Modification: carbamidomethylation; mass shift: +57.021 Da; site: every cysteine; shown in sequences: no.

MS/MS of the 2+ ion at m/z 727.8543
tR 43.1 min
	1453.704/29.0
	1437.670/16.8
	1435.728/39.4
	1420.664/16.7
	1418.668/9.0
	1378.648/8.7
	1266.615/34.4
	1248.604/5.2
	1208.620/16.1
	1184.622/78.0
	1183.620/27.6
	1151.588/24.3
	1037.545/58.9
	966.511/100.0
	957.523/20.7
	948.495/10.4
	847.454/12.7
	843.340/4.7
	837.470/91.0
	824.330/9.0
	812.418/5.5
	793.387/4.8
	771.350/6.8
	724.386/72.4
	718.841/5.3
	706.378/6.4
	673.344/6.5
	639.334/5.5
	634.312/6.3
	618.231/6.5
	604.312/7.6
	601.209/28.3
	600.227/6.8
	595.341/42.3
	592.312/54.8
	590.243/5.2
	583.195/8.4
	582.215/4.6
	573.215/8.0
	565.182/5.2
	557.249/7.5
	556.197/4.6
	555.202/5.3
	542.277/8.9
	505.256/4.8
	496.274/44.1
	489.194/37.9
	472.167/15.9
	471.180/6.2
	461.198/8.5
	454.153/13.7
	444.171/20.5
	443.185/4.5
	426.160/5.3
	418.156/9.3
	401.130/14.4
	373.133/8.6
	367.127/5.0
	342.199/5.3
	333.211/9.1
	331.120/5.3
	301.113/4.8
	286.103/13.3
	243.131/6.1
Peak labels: 333.211: y3 +SVK, 496.274: y4 +Y, 595.341: y5 +V, 724.386: y6 +E, 837.470: y7 +L, 966.511: y8 +E, 1037.545: y9 +A, 1151.588: y10 +N, 1266.615: y11 +D, 418.156: b4, 489.194: b5 +A, 618.231: b6 +E, 706.378: y6-H2O, 948.495: y8-H2O, 1248.604: y11-H2O, 286.103: b3-H2O, 401.130: b4-NH3, 471.180: b5-H2O, 472.167: b5-NH3, 600.227: b6-H2O, 601.209: b6-NH3, 843.340: b8-NH3, 461.198: a5, 590.243: a6, 718.841: precursor-H2O++, 243.131: internal EL, 301.113: internal DNA, 331.120: internal TDN, 342.199: internal LEV
Best hit: STDNAELEVYSVK (99%)
PTMs: none | Elemental formula: C62H99N15O25 | Monoisotopic mass: 1453.6937 Da | Backbone bonds with an ion: 9 of 12 | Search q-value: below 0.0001

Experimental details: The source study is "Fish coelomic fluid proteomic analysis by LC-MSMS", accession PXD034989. Proteins were proteolysed with trypsin. The spectra were recorded on timsTOF Pro.